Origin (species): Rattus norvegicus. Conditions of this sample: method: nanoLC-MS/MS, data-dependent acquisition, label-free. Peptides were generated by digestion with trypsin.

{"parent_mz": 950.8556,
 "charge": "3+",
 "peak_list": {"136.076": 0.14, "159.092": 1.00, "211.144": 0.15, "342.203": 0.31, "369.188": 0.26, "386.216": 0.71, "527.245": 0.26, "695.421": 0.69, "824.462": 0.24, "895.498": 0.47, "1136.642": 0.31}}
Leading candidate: LLDLYGTPSNIDIWLGAIAEPLVPGGR 60%
Neutral mass: 2849.545 Da
Peak labels:
* 386.216 = y4
* 695.421 = y7
* 824.462 = y8
* 895.498 = y9
* 1136.642 = y12
* 342.203 = b3
* 369.188 = y4-NH3
* 211.144 = PL internal
* 527.245 = PSNID internal
* 136.076 = Imm-Y
* 159.092 = Imm-W